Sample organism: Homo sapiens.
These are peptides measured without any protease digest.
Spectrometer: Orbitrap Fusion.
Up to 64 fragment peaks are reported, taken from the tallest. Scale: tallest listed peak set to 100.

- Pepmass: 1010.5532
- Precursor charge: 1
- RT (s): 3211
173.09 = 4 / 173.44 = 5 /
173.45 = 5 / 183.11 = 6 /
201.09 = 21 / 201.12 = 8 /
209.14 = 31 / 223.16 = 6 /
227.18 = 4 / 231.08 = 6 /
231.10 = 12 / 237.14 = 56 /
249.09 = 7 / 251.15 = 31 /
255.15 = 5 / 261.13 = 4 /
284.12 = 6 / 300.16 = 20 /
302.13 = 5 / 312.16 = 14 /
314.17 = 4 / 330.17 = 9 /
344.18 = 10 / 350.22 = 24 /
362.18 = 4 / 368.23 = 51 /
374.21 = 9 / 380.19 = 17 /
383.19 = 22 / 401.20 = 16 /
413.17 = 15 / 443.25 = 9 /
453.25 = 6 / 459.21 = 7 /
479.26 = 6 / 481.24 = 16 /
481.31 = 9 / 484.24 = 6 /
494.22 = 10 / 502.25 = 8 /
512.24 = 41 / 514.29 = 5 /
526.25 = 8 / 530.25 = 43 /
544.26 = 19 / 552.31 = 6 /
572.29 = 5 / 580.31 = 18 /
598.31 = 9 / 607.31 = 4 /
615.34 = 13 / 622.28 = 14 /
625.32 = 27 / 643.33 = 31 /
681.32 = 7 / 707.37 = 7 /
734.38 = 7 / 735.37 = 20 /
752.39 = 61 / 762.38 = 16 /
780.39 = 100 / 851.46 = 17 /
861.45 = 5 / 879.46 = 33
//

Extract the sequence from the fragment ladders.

A neutral mass of 1009.546 Da follows from the precursor at m/z 1010.5532 with charge 1+.

b series read N-terminus first; origin at a proton (1.007):
b2 201.09: +200.08 = maybe A + E; order not shown
b3 300.16: +99.07 = V
b4 401.20: +101.04 = T
b5 530.25: +129.05 = E
b6 643.33: +113.08 = L/I
b7 780.39: +137.06 = H
b8 879.46: +99.07 = V
Last b ion to MH+ minus water: 113.08 = L/I

That gives [200.08]VTELHVL; these steps do not settle the rest. Read L as L or I.

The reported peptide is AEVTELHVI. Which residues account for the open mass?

AE accounts for the 200.08 gap (calc. 200.080).
The whole peptide comes to 1009.544 Da, against 1009.546 measured.

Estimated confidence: 99%
Assigned peaks:
* 173.09 = a2+
* 183.11 = internal-VT-H2O
* 201.09 = b2+
* 201.12 = internal-VT
* 209.14 = internal-HV-CO
* 223.16 = internal-LH-CO
* 231.10 = internal-TE
* 237.14 = internal-HV
* 251.15 = internal-LH
* 300.16 = b3+
* 312.16 = internal-EVT-H2O
* 330.17 = internal-EVT
* 344.18 = internal-TEL
* 350.22 = y3-H2O+
* 362.18 = internal-ELH-H2O
* 368.23 = y3+
* 380.19 = internal-ELH
* 383.19 = b4-H2O+
* 401.20 = b4+
* 443.25 = internal-VTEL
* 459.21 = internal-EVTE
* 479.26 = internal-ELHV
* 481.24 = internal-TELH
* 481.31 = y4+
* 502.25 = a5+
* 512.24 = b5-H2O+
* 530.25 = b5+
* 615.34 = a6+
* 625.32 = b6-H2O+
* 643.33 = b6+
* 752.39 = a7+
* 762.38 = b7-H2O+
* 780.39 = b7+
* 851.46 = a8+
* 861.45 = b8-H2O+
* 879.46 = b8+